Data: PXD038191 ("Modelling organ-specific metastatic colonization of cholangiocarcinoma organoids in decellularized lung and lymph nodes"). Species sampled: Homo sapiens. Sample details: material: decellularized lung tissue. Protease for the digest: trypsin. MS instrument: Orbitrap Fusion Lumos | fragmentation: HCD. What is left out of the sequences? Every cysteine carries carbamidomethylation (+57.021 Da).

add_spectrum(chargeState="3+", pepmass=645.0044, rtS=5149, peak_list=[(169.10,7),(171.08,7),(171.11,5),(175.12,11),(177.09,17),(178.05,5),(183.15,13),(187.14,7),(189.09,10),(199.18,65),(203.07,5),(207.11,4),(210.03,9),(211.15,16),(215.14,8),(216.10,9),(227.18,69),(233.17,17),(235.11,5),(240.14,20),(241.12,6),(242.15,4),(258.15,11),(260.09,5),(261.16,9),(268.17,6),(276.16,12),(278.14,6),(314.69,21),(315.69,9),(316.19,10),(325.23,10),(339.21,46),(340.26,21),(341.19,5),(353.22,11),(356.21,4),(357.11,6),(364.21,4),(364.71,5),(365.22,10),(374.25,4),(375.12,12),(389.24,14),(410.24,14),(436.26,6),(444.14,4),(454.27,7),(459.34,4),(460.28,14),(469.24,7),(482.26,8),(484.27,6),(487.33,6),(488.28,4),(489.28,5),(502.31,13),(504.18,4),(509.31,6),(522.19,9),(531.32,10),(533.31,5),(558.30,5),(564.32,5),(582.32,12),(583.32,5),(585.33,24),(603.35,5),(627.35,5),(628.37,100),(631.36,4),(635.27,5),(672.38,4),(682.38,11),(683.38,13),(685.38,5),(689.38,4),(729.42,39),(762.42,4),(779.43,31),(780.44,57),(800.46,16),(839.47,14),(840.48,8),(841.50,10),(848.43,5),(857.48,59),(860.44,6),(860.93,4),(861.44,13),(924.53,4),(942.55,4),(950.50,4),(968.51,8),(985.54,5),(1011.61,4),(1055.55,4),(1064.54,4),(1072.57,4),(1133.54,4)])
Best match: LLLFSDGN[Deamidated]SQGATPAAIEK
ID confidence: probable, 95%
Modified residues: deamidation on N8; Intensity explained: 54%; Bond coverage: 13 of 18; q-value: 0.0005; Organism: Homo sapiens; Neutral mass: 1931.991 Da
Fragment matches: y2 = 276.16 | y3 = 389.24 | y4 = 460.28 | y5 = 531.32 | y6 = 628.37 | y6++ = 314.69 | y7 = 729.42 | y7++ = 365.22 | y8 = 800.46 | y9 = 857.48 | y10 = 985.54 | y11 = 1072.57 | b2 = 227.18 | b3 = 340.26 | b4 = 487.33 | b8 = 861.44 | y2-H2O = 258.15 | y7-H2O++ = 356.21 | y9-H2O = 839.47 | y10-NH3 = 968.51 | y10-H2O++ = 484.27 | y11-NH3 = 1055.55 | a2 = 199.18 | a4 = 459.34 | int PA = 169.10 | int SD = 203.07 | int FS-CO = 207.11 | int SQ = 216.10 | int LF-CO = 233.17 | int FS = 235.11 | int PAA = 240.14 | int SDG = 260.09 | int LF = 261.16 | int ATPA = 341.19 | int PAAI = 353.22 | int LLF = 374.25 | int SDGN[Deamidated] = 375.12 | int PAAIE = 482.26